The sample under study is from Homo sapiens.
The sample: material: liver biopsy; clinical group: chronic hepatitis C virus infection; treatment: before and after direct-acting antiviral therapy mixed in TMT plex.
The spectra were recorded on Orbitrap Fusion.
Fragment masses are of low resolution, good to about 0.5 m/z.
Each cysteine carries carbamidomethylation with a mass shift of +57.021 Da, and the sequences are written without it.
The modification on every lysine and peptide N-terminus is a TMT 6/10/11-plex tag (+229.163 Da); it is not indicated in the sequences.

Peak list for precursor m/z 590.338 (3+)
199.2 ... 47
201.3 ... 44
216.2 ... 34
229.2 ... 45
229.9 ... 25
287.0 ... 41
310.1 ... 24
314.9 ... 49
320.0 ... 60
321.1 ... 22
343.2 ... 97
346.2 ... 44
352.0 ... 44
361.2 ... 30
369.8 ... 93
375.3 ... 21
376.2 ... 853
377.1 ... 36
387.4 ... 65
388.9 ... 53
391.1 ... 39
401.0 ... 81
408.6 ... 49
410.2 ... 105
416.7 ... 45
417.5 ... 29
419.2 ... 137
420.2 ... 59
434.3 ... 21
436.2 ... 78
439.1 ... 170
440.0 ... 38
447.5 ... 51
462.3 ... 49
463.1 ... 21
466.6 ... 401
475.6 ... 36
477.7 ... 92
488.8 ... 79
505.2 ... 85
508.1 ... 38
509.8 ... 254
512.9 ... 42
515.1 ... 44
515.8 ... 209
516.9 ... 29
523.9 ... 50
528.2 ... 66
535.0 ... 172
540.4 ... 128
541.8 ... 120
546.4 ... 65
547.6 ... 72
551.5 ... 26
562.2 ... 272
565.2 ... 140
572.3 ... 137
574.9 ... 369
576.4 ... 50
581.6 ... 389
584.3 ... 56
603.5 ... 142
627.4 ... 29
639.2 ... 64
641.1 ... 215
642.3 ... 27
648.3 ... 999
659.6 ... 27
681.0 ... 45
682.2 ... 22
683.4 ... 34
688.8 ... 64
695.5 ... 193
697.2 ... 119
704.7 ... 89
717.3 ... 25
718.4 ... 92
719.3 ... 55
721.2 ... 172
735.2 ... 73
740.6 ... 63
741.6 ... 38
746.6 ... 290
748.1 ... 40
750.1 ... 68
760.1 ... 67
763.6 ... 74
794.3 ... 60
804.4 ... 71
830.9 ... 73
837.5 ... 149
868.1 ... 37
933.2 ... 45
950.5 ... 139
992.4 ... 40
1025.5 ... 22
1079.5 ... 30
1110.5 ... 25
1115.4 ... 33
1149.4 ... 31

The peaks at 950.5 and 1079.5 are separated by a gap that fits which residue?
A gap of 129.0 fits glutamate (E), residue mass 129.0.

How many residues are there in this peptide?
Peptide length = 11 residues.

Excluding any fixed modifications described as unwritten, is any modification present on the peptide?
Yes, it carries phosphorylation on S9.

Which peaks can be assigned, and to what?
y1+ +K (376.2) | y5++ (466.6) | y7++ +PV (565.2) | b3+ +QGL (528.2) | b5++ +LP (369.8) | b6+ +V (837.5) | b6++ (419.2) | b7+ +L (950.5) | b8+ +E (1079.5) | b8++ (540.4) | y2-H2O+ (505.2) | y4-H3PO4+ (721.2) | y7-H3PO4++ (515.8) | y8-H3PO4++ (572.3) | b9-H3PO4++ (574.9) | b10-H3PO4++ (648.3) | y4++ or b6-H2O++ (410.2) | b10++ or y10-H2O++ (697.2) | y1+ 13C (377.1)

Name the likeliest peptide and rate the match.
* QGLLPVLES[Phospho]FK, 99%

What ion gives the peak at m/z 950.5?
m/z 950.5, ion b7+, the first 7 residues (QGLLPVL), charge 1+.

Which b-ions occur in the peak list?
b3, b5, b6, b7 and b8.